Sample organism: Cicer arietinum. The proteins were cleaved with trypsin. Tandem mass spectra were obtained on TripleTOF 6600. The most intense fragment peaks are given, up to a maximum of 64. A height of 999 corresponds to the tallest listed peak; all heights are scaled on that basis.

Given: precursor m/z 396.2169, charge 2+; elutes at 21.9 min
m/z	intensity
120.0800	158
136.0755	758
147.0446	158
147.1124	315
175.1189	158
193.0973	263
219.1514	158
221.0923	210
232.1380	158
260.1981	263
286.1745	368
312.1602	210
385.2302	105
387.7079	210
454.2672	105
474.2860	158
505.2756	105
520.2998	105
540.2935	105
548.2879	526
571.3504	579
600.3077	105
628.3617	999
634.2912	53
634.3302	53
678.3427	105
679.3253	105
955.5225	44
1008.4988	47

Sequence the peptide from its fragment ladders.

Precursor neutral mass is 790.419 Da (m/z 396.2169, charge state 2+).

y series, read from the C-terminus, beginning at water plus a proton (19.018):
y1 147.1124: +128.0946 = K
y2 260.1981: +113.0857 = L/I
y4 474.2860: +214.0879 = a gap that may be D + V (this step gives no order)
y5 571.3504: +97.0644 = P
y6 628.3617: +57.0113 = G
From the last y ion to the intact peptide (MH+): 163.06 = Y

That gives YGP(214.0879 Da)LK; these steps do not settle the rest. Read L as L or I.

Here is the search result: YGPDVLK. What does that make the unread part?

DV weighs 214.095, for the gap of 214.0879.
Its calculated mass is 790.423 Da, and the precursor gives 790.419.

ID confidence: 0.98
Peak labels:
ion	m/z
imm Y	136.08
y_1	147.11
a_2	193.10
b_2	221.09
y_2	260.20
y_5^2	286.17
precursor-17^2	387.71
y_4	474.29
y_5	571.35
y_6	628.36